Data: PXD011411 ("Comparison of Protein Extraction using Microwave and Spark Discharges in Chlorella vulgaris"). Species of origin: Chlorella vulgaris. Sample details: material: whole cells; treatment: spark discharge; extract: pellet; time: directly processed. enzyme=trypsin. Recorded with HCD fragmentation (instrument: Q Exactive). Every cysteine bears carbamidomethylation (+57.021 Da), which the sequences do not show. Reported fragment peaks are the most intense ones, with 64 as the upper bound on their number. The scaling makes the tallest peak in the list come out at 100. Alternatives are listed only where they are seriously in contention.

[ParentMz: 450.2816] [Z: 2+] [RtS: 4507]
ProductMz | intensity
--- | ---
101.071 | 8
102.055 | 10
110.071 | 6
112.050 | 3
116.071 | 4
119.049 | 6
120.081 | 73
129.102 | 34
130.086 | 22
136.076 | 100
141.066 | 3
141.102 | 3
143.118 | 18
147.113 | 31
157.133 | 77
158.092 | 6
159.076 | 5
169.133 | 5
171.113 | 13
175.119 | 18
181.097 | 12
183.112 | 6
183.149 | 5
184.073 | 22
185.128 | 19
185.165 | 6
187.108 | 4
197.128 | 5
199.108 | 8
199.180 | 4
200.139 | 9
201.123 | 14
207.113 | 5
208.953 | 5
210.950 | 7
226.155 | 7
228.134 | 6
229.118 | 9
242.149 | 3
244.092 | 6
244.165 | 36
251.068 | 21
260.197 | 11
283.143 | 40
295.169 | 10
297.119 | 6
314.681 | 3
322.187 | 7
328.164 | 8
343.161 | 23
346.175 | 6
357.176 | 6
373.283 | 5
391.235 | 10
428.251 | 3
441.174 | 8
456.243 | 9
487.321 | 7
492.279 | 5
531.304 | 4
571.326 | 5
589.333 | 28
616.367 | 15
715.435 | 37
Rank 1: AIVENLLK - high, 99%
PTMs: none; Chemical formula: C41H74N10O12; Monoisotopic mass: 898.5488 Da; Mass error: -0.1 ppm; Matched intensity: 37%; Backbone bonds with an ion: 6 of 7; Taxon: Chlorella vulgaris; Neutral mass: 898.549 Da; Order not shown by the fragments: A1-I2
Explained peaks:
147.11,y1
260.20,y2
373.28,y3
487.32,y4
244.17,y4^2
616.37,y5
715.44,y6
185.13,b2
129.10,y1-H2O
130.09,y1-NH3
157.13,a2
343.16,int. VEN
357.18,int. ENL
456.24,int. IVEN
102.06,E immonium